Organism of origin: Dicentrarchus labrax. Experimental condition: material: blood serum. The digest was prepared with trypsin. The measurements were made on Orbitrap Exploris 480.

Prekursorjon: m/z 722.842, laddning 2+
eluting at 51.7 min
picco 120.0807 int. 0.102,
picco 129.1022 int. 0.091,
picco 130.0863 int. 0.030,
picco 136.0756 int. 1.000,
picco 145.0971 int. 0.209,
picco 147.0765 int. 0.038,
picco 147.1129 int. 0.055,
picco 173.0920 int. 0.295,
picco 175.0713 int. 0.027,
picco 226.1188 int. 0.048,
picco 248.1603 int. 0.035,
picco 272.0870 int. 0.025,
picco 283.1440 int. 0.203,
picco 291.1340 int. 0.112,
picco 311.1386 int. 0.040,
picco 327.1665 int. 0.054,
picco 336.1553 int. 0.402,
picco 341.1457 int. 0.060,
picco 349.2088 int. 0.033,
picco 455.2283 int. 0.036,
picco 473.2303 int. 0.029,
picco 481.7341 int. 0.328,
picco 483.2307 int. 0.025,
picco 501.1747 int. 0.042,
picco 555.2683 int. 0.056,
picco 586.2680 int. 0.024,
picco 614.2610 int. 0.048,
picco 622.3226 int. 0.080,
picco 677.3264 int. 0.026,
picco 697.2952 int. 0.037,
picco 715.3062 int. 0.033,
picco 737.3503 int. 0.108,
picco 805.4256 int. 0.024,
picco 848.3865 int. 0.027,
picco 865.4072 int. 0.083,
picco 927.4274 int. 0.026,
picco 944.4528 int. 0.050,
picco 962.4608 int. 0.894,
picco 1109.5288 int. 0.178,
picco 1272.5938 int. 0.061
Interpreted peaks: y1 147.1129, y2 248.1603, y3 349.2088, y5 622.3226, y6 737.3503, y7 865.4072, y8 962.4608, y8^2 481.7341, y9 1109.5288, y9^2 555.2683, y10 1272.5938, b2 173.0920, b3 336.1553, y1-H2O 129.1022, y1-NH3 130.0863, y7-NH3 848.3865, y8-H2O 944.4528, a2 145.0971, internal PQ 226.1188, internal YF-CO 283.1440, internal YF 311.1386, internal PQD 341.1457, internal PQDC(cam) 501.1747, internal PQDC(cam)L 614.2610, internal PQDC(cam)LT 715.3062, immonium F 120.0807, immonium Y 136.0756
Suggested sequence: TAYFPQDC(cam)LTTK (very high, 99%)
PTMs: carbamidomethylation on C8; Chemical formula: C64H97N15O21S; Theoretical neutral mass: 1443.6704 Da; Share of listed intensity explained: 90%; Bond coverage: 9 of 11; From protein: Si:ch1073-126c3.2 (si:ch1073-126c3.2, A0A8P4G905); Location: 193-204; Stretches of unproven order: T1-A2, C8-L9